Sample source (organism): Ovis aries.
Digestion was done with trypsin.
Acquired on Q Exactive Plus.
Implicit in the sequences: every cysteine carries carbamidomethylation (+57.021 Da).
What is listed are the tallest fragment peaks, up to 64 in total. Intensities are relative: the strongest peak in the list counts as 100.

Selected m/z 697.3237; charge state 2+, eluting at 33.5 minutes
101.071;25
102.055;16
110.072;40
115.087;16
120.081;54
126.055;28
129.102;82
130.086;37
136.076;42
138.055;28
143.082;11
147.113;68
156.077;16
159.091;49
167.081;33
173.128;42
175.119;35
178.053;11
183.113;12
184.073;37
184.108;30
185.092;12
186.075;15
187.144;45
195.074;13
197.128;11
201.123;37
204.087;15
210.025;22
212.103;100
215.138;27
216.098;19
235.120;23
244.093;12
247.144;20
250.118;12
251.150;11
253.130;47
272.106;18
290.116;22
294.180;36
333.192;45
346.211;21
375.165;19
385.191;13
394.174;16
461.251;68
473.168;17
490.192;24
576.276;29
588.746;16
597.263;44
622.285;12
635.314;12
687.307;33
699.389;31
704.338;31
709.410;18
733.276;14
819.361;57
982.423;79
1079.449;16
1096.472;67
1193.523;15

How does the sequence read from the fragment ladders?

The neutral mass is 1392.633 Da for the 2+ precursor at m/z 697.3237.

From a start of water plus a proton (19.018), the y ions read from the C-terminal end:
y1 147.113: +128.095 = K
y2 333.192: +186.079 = W
y ion 461.251: +128.059 = perhaps Q, or A + G (order unknown)
y ion 576.276: +115.025 = D
y ion 704.338: +128.062 = Q
y ion 819.361: +115.023 = D
y ion 982.423: +163.062 = Y
y ion 1096.472: +114.049 = N
y ion 1193.523: +97.051 = P
Last y -> MH+ (whole peptide): 200.12 = perhaps L/I + S, or T + V (order unknown)

These singly charged ions give only part of the sequence: {200.12}PNYDQD{128.059}WK.

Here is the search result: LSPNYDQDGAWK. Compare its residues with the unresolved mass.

200.12 = LS (calculated 200.116)
128.059 = GA (calculated 128.059)
Peptide mass: 1392.631 Da (calculated).

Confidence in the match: near certain
What each peak is:
ion	m/z
imm. Q	101.07
y_1-H2O	129.10
y_1-NH3	130.09
imm. Y	136.08
y_1	147.11
imm. W	159.09
internal SP-H2O	167.08
a_2	173.13
b_2-H2O	183.11
internal PN-CO	184.11
internal SP	185.09
b_2	201.12
internal PN	212.10
internal DQ-CO	216.10
internal DQ	244.09
y_2	333.19
internal PNY	375.17
y_4	461.25
internal PNYD	490.19
y_5	576.28
y_10-NH3 2+	588.75
y_10 2+	597.26
y_6-NH3	687.31
y_6	704.34
internal PNYDQD	733.28
y_7	819.36
y_8	982.42
y_9-NH3	1079.45
y_9	1096.47
y_10	1193.52